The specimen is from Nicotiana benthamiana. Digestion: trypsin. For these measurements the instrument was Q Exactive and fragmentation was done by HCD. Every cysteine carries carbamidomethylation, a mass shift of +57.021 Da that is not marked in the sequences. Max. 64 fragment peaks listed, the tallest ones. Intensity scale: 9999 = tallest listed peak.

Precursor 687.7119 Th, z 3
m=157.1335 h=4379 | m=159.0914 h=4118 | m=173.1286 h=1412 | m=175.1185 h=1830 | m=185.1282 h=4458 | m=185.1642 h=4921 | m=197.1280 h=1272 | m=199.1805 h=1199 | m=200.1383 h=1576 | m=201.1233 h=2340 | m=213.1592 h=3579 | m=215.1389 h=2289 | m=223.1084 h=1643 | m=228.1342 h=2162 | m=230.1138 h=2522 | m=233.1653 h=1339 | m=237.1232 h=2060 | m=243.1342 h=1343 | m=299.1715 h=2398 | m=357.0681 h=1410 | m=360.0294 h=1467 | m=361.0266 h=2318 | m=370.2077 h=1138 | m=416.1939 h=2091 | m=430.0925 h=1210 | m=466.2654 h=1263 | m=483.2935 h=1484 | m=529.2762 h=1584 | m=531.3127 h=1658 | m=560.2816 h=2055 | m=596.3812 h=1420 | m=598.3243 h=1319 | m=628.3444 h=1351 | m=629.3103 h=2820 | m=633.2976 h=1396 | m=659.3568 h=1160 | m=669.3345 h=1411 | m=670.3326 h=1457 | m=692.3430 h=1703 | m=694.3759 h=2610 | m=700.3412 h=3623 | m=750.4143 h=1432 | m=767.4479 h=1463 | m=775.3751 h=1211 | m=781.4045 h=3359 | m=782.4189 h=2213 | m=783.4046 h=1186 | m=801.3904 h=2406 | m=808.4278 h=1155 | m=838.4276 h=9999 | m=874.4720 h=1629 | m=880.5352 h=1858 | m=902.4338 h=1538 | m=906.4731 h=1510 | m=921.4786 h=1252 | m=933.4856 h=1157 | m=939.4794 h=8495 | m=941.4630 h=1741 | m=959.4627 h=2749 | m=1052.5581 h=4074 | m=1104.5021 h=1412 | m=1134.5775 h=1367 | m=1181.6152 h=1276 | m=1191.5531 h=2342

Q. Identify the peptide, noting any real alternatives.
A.
* ALLNAIGNLELTGSYAEALK	0.99

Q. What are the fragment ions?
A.
y5+ 531.3127
y6+ 694.3759
y7+ 781.4045
y8+ 838.4276
y9+ 939.4794
y10+ 1052.5581
y11+ 1181.6152
b2+ 185.1282
b5+ 483.2935
b6+ 596.3812
b8+ 767.4479
b9+ 880.5352
y9-H2O+ 921.4786
b5-NH3+ 466.2654
b8-NH3+ 750.4143
a2+ 157.1335
internal LNA 299.1715

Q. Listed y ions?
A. y5, y6, y7, y8, y9, y10 and y11.

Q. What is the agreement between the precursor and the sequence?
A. The deviation from the calculated m/z of 687.7124 is -0.7 ppm.

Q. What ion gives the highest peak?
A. m/z 838.4276 is identified as y8+, representing the last 8 residues (GSYAEALK), charge 1+.